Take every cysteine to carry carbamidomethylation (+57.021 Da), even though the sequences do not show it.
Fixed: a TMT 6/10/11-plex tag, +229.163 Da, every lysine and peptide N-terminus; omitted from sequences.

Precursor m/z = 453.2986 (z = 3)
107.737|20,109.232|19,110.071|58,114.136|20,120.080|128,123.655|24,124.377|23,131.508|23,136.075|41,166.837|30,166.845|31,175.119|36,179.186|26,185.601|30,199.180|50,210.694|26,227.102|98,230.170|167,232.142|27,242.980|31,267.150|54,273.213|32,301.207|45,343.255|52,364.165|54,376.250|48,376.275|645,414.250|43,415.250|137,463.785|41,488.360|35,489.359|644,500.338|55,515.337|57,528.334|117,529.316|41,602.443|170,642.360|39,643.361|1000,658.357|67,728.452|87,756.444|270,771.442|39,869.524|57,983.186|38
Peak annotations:
ion	m/z
y1 +K	376.275
y2 +I	489.359
y3 +L	602.443
b1 +A	301.207
b2 +N	415.250
b3 +L	528.334
b4 +D	643.361
b5 +I	756.444
b6 +L	869.524
a1	273.213
a3	500.338
a5	728.452
tag ion	230.170
Leading candidate: ANLDILIK
Confidence in the match: high
Modifications: only the fixed ones
Intensity explained: 72%
Bond coverage: 7 of 7
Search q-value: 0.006
Observed mass: 1356.874 Da

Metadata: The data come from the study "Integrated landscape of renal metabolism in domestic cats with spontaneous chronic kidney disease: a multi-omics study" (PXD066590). In terms of species, the sample is from Felis catus. The sample: material: kidney medulla. The protein sample was treated with trypsin for digestion. Instrument: Orbitrap Fusion Lumos.